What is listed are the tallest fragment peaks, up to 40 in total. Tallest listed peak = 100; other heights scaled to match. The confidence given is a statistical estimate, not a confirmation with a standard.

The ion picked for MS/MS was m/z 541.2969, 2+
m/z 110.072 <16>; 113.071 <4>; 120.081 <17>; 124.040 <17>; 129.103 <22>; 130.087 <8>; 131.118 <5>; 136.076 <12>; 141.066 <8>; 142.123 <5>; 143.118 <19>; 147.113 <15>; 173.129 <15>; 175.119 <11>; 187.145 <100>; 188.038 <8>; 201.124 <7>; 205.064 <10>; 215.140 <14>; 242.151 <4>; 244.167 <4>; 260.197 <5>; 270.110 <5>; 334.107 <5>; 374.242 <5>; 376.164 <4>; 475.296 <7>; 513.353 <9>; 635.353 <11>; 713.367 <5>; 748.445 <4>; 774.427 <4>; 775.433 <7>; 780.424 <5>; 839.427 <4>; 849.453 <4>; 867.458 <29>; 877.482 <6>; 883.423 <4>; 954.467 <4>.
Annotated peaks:
* 120.08 = immonium F
* 129.10 = y1-H2O
* 130.09 = y1-NH3
* 147.11 = y1
* 173.13 = internal IS-CO
* 187.15 = a2
* 201.12 = internal IS
* 215.14 = b2
* 260.20 = y2
* 374.24 = y3
* 780.42 = y7
* 849.45 = y8-H2O
* 867.46 = y8
Matches:
* TISGTFTNLK, 0.99
Mods: none
Share of listed intensity explained: 55%
Bond coverage: 5 of 9
Measured neutral mass: 1080.579 Da
Residues whose order the peaks leave open: T1-I2, G4-T7

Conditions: The sample material stems from Triticum aestivum. Experimental condition: material: protoplasts; genotype: transient expression of TaSGT1-GFP; treatment: bait TaSGT1-GFP; time: 16 h after transfection; extract: immunoprecipitation eluate. Proteins were proteolysed with trypsin. Ion dissociation was performed by HCD.